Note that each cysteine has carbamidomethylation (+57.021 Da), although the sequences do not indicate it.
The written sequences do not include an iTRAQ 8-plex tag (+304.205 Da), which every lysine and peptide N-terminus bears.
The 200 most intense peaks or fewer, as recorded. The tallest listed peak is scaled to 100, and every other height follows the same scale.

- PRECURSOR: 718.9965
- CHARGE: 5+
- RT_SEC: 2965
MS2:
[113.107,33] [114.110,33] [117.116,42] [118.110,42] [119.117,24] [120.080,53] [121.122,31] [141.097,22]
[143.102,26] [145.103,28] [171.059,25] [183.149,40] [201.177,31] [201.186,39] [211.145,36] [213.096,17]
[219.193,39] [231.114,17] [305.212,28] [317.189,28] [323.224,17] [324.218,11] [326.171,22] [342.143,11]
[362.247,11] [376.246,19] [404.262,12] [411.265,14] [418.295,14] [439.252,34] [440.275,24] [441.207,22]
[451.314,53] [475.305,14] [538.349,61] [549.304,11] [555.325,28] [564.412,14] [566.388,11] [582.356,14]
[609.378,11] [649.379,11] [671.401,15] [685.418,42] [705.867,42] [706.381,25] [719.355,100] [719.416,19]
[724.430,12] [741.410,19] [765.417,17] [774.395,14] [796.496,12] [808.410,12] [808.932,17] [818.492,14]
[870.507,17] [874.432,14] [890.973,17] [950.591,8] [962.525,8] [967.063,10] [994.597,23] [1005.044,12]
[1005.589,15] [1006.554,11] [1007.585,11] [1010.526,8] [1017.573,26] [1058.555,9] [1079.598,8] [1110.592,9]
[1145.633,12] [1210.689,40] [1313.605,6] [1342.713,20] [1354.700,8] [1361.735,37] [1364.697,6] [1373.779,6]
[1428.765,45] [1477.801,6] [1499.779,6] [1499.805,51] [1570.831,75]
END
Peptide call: AKGEDTMSAAPLLDPIVQQFGQFSK (prob. 0.99)
PTMs: only the fixed ones; Formula: C140[13C]21H260N39[15N]3O47S; Theoretical neutral mass: 3589.9582 Da; Share of listed intensity explained: 46%; Bond coverage: 15 of 24; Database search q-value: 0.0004; Protein's organism: Mus musculus; Stretches of unproven order: K2-E4, M7-S8, P11-L12, L13-D14, P15-Q18, G21-Q22
Peak annotations: 451.314 y1 +K, 538.349 y2 +S, 685.418 y3 +F, 870.507 y5 +GQ, 1017.573 y6 +F, 1145.633 y7 +Q, 376.246 b1 +A, 994.597 b4 +KGE, 555.325 b5^2 +D, 1210.689 b6 +T, 1428.765 b8 +MS, 1499.805 b9 +A, 1570.831 b10 +A, 890.973 b12^2 +PL, 1005.044 b14^2 +LD, 1354.700 y22-H2O^2, 705.867 b8-H2O^2, 706.381 b8-NH3^2, 741.410 b9-H2O^2, 326.171 int LDP, 439.252 int PLLD, 305.212 cleaved tag, 113.107 reporter ion, 114.110 reporter ion, 117.116 reporter ion, 118.110 reporter ion, 119.117 reporter ion, 121.122 reporter ion

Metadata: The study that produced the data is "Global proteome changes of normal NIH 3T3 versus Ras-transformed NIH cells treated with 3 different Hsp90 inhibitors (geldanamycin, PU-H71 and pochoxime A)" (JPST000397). The sample material stems from Mus musculus. Experimental condition: material: cultured fibroblast cells; time: 24 h treatment; medium: DMEM with 10% fetal bovine serum; mixed in run: normal NIH-3T3 and Ras-transformed NIH-3T3 cells treated with vehicle (DMSO), geldanamycin, PU-H71 or pochoxime A. Digestion enzyme: trypsin. The instrument used was TripleTOF 5600.